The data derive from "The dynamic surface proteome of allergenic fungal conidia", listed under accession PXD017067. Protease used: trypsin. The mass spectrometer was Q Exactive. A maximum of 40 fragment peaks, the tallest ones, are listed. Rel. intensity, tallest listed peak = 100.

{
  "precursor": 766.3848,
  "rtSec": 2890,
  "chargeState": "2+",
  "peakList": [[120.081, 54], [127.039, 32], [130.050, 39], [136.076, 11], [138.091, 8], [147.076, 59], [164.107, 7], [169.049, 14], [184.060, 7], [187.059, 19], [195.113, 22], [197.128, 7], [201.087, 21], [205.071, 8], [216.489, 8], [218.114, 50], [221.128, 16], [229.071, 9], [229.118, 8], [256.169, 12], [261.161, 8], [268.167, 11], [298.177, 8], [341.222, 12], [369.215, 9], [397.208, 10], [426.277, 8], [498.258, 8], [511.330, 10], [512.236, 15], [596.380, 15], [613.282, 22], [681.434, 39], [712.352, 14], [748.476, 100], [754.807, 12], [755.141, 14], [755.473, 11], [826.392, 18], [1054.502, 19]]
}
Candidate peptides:
#1 TPVAEDVNIDFIAQ (99%)
Modifications: none | Molecular formula: C68H106N16O24 | Calculated monoisotopic mass: 1530.7566 Da | Intensity explained: 49% | Bond coverage: 9 of 13 | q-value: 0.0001 | Protein match: AAA ATPase (AA0117_g7251, A0A177DV76) | Protein positions: 682-695 | Order not fixed by the main ion series: T1-V3, I9-D10, F11-I12
Matched peaks:
- 120.081: imm. F
- 130.050: y1-NH3
- 147.076: y1
- 197.128: internal-PV
- 201.087: y2-NH3
- 218.114: y2
- 229.118: internal-ID
- 261.161: internal-FI
- 268.167: internal-PVA
- 298.177: b3
- 369.215: b4
- 397.208: internal-PVAE
- 498.258: b5
- 512.236: internal-PVAED
- 613.282: b6
- 712.352: b7
- 826.392: b8
- 1054.502: b10